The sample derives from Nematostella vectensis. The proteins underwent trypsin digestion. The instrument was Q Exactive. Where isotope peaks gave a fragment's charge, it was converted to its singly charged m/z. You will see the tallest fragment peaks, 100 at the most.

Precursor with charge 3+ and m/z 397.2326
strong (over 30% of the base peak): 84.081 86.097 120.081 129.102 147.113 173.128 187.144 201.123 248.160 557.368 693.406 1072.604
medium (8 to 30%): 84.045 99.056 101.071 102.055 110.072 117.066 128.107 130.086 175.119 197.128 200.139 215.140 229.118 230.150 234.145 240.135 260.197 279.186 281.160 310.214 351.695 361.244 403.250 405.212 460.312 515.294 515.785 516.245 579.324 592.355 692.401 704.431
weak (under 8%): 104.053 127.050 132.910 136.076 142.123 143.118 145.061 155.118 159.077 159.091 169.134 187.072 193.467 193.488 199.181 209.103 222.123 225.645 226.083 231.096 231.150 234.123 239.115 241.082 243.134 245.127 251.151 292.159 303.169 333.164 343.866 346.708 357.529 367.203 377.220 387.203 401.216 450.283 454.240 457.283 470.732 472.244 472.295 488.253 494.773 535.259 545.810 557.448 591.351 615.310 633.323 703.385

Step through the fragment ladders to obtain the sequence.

The precursor appears at m/z 397.2326 with charge 3+; its neutral mass is 1188.676 Da.

y ions, from the C-terminus, starting at water plus a proton (19.018):
y1 147.113: +128.095 = K
y2 248.160: +101.047 = T
y3 361.244: +113.084 = L/I
y4 460.312: +99.068 = V
y5 557.368: +97.056 = P
y6 704.431: +147.063 = F
Gap from the last y ion to MH+: 485.25 = unidentified residues

Series: b; read from: N-terminus; start: a proton (1.007):
b2 229.118: +228.111 = a gap that could be D + L/I, or E + V, or M + P
b ion 633.323: +404.205 = unidentified residues

Between the cleavages of b 229.118 and y 704.431, by the precursor mass: 257.14 = a gap that could be E + K, or R + T

From these steps alone: {228.111}{257.14}FPVLTK. Leu and Ile weigh the same, so both are written L.

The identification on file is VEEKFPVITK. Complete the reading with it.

The gap of 228.111 is VE, calculated 228.111.
The gap of 257.14 is EK, calculated 257.138.
Whole peptide: calculated 1188.675 Da, measured 1188.676.

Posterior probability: 0.99
Interpreted peaks: 147.113 -> y1 +K, 248.160 -> y2 +T, 361.244 -> y3 +I, 460.312 -> y4 +V, 557.368 -> y5 +P, 279.186 -> y5++, 704.431 -> y6 +F, 545.810 -> y9++ +EEK, 229.118 -> b2 +VE, 633.323 -> b5 +EKF, 129.102 -> y1-H2O, 130.086 -> y1-NH3, 230.150 -> y2-H2O, 1072.604 -> y9-H2O, 615.310 -> b5-H2O, 201.123 -> a2, 310.214 -> PVI internal, 387.203 -> EKF-H2O internal, 405.212 -> EKF internal, 457.283 -> FPVI internal, 84.045 -> E-H2O immonium, 84.081 -> K-NH3 immonium, 86.097 -> L/I immonium, 102.055 -> E immonium, 120.081 -> F immonium